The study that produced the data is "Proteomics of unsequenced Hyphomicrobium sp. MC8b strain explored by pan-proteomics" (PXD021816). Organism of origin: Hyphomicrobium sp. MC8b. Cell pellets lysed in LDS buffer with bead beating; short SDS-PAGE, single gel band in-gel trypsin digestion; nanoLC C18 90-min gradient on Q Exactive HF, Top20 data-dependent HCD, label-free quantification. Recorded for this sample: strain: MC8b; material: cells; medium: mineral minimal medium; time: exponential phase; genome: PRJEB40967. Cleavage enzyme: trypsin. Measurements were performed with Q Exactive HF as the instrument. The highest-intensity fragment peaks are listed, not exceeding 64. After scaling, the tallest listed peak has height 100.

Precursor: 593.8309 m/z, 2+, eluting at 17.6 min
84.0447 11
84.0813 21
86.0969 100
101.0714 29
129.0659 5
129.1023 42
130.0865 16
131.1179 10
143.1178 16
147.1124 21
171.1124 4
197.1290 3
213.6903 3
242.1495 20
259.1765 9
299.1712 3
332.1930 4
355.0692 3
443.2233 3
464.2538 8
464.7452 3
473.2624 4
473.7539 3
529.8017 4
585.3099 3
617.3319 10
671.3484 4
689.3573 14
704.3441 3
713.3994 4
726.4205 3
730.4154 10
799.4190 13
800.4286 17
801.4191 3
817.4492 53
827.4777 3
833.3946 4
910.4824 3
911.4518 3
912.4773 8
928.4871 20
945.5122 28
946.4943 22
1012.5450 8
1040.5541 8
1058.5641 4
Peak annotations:
86.0969 imm. L/I
817.4492 y7+
129.1023 y1-H2O+
101.0714 a2+
945.5122 y8+
84.0813 imm. K-NH3
147.1124 y1+
928.4871 y8-NH3+
242.1495 b3+
800.4286 y7-NH3+
130.0865 y1-NH3+
143.1178 internal GL-CO
84.0447 imm. E-H2O
617.3319 y5+
730.4154 y6+
464.2538 y8-H2O++
1012.5450 a10+
1040.5541 b10+
912.4773 b9+
129.0659 b2+
332.1930 y3+
473.2624 y8++
529.8017 y9++
713.3994 y6-NH3+
171.1124 internal GL
726.4205 b7+
464.7452 y8-NH3++
443.2233 y4-H2O+
299.1712 internal GLQ
585.3099 precursor-NH3++
Peptide call: AGLQSLREGQK
Estimated probability: 99%
Molecular formula: C49H87N17O17
Precursor error: +0.6 ppm
Share of listed intensity explained: 82%
Bonds covered: 9 of 10
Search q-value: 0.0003
Protein match: Cold-shock DNA-binding protein family (SAMN04488557_2673, A0A1I7NPY7)
Precursor neutral mass: 1185.647 Da
Order taken from the database: A1-G2